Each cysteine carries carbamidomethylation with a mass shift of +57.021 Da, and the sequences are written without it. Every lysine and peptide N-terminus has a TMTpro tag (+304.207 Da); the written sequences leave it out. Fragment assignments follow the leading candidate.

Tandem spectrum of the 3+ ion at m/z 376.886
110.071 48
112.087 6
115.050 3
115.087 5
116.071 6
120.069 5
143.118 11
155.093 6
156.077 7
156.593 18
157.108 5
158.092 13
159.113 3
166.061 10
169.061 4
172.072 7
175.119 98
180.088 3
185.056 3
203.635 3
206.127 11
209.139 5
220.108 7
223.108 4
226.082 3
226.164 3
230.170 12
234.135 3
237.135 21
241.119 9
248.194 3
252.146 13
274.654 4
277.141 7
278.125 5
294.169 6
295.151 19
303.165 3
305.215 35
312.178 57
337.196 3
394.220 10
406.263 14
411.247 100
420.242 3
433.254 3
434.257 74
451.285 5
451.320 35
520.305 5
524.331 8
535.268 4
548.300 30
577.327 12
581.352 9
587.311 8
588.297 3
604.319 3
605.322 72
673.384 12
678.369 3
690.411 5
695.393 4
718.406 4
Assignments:
  175.119 y1 +R
  312.178 y2 +H
  156.593 y2^2+
  411.247 y3 +V
  206.127 y3^2+
  524.331 y4 +I
  581.352 y5 +G
  695.393 y6 +N
  434.257 b1 +E
  548.300 b2 +N
  605.322 b3 +G
  718.406 b4 +I
  157.108 y1-H2O
  158.092 y1-NH3
  294.169 y2-H2O
  295.151 y2-NH3
  394.220 y3-NH3
  678.369 y6-NH3
  587.311 b3-H2O
  588.297 b3-NH3
  406.263 a1
  520.305 a2
  577.327 a3
  690.411 a4
  172.072 internal NG
  209.139 internal VH-CO
  237.135 internal VH
  110.071 imm(H)
  112.087 imm(R-NH3)
  305.215 tag ion
Interpretation: ENGIVHR
How sure: 0.99
Other possibilities: -
Mods: only the fixed ones | Elemental formula: C42[13C]7H82N14[15N]2O14

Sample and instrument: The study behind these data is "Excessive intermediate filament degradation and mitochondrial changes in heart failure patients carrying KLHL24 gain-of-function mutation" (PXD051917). Organism: Homo sapiens. Enzymatic digestion was performed using trypsin. The peptide ions were fragmented by HCD; the mass spectrometer was Orbitrap Exploris 480.